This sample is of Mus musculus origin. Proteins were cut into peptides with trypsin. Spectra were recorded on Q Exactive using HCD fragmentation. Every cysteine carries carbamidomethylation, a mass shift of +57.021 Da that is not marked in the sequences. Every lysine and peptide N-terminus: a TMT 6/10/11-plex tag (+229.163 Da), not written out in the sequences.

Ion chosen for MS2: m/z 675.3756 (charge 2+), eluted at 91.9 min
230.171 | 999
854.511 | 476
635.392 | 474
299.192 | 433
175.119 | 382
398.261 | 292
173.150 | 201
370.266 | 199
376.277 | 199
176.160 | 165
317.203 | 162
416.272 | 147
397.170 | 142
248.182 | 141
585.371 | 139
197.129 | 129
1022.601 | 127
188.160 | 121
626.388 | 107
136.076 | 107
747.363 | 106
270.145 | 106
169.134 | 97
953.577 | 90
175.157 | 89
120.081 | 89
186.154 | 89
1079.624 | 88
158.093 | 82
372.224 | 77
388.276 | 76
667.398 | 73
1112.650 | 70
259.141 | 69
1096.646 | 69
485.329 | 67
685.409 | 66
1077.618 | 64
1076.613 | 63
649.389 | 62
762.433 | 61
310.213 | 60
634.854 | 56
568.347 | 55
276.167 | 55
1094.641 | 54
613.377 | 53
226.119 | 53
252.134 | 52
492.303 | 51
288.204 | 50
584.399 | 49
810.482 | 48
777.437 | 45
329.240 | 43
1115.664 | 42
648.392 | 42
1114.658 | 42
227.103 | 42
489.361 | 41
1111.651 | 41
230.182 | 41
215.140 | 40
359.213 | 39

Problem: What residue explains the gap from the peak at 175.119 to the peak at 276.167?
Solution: The spacing comes out at 101.048. That corresponds to threonine (T), residue mass 101.048.

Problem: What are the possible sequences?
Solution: S[+79.9663]VPATPVLTR (99%)

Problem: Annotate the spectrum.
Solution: 175.12 is y1; 276.17 is y2; 585.37 is y5; 854.51 is y8; 953.58 is y9; 397.17 is b1; 158.09 is y1-17; 259.14 is y2-17; 372.22 is y3-17; 568.35 is y5-17; 398.26 is b2-98; 667.40 is b5-98; 747.36 is b5-18; 626.39 is p-98(2+); 252.13 is internal PAT-18; 270.15 is internal PAT; 310.21 is internal PVL; 230.17 is intact tag

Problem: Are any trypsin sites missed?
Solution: No site was missed.

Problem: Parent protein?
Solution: Coiled-coil domain-containing protein 120 (Ccdc120, A2AEV7), residues 299 to 308.

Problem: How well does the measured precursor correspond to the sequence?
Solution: The error is +3.5 ppm, given a calculated m/z of 675.3732.